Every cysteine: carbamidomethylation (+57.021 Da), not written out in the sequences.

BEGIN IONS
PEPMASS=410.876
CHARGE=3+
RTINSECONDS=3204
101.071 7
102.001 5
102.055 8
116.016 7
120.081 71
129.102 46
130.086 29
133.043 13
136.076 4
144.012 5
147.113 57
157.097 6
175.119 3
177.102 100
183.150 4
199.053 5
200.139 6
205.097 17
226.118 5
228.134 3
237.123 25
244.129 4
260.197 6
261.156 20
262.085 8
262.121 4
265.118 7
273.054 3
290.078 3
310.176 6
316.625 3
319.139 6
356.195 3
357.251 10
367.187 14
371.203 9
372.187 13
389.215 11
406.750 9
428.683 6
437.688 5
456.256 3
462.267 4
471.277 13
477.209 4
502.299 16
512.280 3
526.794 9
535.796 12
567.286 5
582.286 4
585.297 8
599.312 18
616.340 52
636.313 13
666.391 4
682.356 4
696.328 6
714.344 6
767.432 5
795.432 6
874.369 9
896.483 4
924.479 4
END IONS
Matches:
#1 CEEGRLEPLK | 0.99
Backbone bonds with an ion: 7 of 9 | From protein: Probable proline--tRNA ligase, mitochondrial (AIM10, P39965) | Organism: Saccharomyces cerevisiae | Neutral mass: 1229.606 Da
Explained peaks:
| m/z | ion |
|---|---|
| 102.055 | imm E |
| 129.102 | y1-18 |
| 130.086 | y1-17 |
| 133.043 | a1 |
| 147.113 | y1 |
| 260.197 | y2 |
| 262.085 | a2 |
| 290.078 | b2 |
| 316.625 | b5^2 |
| 357.251 | y3 |
| 406.750 | y7^2 |
| 428.683 | b7-18^2 |
| 437.688 | b7^2 |
| 456.256 | internal EGRL |
| 462.267 | y8-18^2 |
| 471.277 | y8^2 |
| 477.209 | b8-18^2 |
| 526.794 | y9-18^2 |
| 535.796 | y9^2 |
| 874.369 | b7 |

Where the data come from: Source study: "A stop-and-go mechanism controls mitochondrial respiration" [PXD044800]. Sample source (organism): Saccharomyces cerevisiae. Sample details: material: mitochondria. Protein cleavage by trypsin. What were the spectra measured on? Orbitrap Exploris 480.